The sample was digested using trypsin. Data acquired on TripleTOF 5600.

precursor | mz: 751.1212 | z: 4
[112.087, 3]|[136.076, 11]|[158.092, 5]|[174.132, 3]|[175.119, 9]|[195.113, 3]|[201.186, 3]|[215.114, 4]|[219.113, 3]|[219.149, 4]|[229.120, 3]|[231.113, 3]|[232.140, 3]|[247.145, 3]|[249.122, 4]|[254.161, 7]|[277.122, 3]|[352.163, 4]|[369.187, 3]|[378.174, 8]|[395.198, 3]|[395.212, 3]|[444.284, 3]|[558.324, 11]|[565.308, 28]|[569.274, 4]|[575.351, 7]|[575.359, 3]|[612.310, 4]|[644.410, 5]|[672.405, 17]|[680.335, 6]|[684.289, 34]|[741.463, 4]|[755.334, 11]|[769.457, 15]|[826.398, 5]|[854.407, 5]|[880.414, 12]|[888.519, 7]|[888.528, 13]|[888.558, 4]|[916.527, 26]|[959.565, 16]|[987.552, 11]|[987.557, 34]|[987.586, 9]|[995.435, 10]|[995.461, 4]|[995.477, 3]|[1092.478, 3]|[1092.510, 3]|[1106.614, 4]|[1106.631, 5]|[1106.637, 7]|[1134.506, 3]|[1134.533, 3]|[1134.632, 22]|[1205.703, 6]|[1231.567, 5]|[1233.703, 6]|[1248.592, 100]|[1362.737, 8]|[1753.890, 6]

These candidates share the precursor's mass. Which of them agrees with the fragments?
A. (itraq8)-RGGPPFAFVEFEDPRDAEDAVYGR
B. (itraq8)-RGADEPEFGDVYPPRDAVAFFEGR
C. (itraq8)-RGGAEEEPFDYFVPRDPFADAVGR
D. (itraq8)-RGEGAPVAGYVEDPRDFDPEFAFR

A - (itraq8)-RGGPPFAFVEFEDPRDAEDAVYGR.

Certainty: near certain, 99%
Ion assignments: immonium R-NH3 112.087 | immonium Y 136.076 | y_1-NH3 158.092 | y_1 175.119 | int PP 195.113 | y_2-NH3 215.114 | int FA 219.113 | int FV-CO 219.149 | int VE 229.120 | y_2 232.140 | int FV 247.145 | int PR 254.161 | int DPR 369.187 | y_3-NH3 378.174 | y_3 395.198 | b_3-NH3 558.324 | y_5 565.308 | b_3 575.359 | a_4 644.410 | b_4 672.405 | y_6 680.335 | int PRDAED 684.289 | a_5 741.463 | b_5 769.457 | y_8 880.414 | a_6 888.528 | b_6 916.527 | a_7 959.565 | b_7 987.557 | y_9 995.435 | a_8 1106.637 | y_10-NH3 1134.506 | b_8 1134.632 | a_9 1205.703 | y_11-NH3 1231.567 | b_9 1233.703 | y_11 1248.592 | b_10 1362.737 | b_13 1753.890